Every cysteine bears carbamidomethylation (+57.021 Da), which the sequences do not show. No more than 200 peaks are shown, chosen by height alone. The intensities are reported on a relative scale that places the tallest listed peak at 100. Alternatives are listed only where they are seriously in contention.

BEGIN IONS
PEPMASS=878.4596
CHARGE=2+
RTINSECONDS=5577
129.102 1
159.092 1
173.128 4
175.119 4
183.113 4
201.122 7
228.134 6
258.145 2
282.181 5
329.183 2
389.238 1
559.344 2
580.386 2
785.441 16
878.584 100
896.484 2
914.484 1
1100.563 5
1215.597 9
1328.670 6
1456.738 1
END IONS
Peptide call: VTVQLDWEPEGLLEK - confident
PTMs: none
Precursor mass error: -2.5 ppm
Intensity explained: 42%
Cleavages seen: 9 of 14
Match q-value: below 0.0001
Neutral mass: 1754.905 Da
What each peak is: y1-H2O 129.102 | imm. W 159.092 | a2 173.128 | b2-H2O 183.113 | b2 201.122 | VQ internal 228.134 | y2-H2O 258.145 | b3-H2O 282.181 | TVQ internal 329.183 | y3 389.238 | y5 559.344 | y7 785.441 | y8-H2O 896.484 | y8 914.484 | y9 1100.563 | y10 1215.597 | y11 1328.670 | y12 1456.738

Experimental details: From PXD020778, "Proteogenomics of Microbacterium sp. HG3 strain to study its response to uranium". Sample origin: Microbacterium sp. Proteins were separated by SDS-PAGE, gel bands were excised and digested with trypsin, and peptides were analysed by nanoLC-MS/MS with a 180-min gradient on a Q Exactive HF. Sample conditions: strain: HG3. The peptides come from proteins digested with trypsin. Measured on Q Exactive HF.